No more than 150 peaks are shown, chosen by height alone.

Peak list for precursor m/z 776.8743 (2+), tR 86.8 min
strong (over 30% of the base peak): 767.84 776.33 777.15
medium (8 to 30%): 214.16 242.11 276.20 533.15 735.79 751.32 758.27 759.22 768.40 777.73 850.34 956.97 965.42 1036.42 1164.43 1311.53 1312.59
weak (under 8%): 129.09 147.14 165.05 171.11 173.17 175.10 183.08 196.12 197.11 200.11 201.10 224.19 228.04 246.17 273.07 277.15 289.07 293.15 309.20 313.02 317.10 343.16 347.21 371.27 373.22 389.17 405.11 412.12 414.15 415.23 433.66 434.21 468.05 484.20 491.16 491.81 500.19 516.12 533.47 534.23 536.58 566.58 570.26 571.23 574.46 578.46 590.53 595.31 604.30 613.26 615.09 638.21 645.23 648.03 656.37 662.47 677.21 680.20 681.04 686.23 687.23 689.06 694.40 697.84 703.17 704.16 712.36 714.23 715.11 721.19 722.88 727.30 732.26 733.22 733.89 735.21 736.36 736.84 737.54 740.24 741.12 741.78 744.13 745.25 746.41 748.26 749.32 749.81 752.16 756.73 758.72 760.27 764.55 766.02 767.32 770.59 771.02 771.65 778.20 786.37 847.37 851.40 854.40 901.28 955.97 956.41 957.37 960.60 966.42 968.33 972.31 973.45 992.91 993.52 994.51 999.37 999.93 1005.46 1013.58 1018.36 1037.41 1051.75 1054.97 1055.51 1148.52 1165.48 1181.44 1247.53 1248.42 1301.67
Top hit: QIFQADVAM[+15.9949]GAETR 99%
Modifications: oxidation on M9
Molecular formula: C65H105N19O23S
Calculated mass: 1551.7351 Da
Precursor mass error: -0.7 ppm
Explained intensity: 30%
Protein: Unconventional myosin-VIIa (Myo7a, P97479)
Residues: 591-604
Residues the ladder does not order: Q1-I2, G10-A11
Peak labels:
175.10 y1
276.20 y2
405.11 y3
533.15 y5
680.20 y6
751.32 y7
850.34 y8
965.42 y9
1036.42 y10
1164.43 y11
1311.53 y12
656.37 y12^2
242.11 b2
389.17 b3
703.17 b6
1148.52 b11
1018.36 y10-18
500.19 b4-17
570.26 b5-18
686.23 b6-17
214.16 a2
767.84 precursor-18^2
681.04 y6 13C
752.16 y7 13C
851.40 y8 13C
966.42 y9 13C
1037.41 y10 13C
1165.48 y11 13C
1312.59 y12 13C

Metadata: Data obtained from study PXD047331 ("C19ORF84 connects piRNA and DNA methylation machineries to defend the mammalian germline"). Derived from Mus musculus. Digestion: trypsin. Run on Orbitrap Fusion Lumos, fragmented with HCD. Fragment tolerance: 0.5 m/z.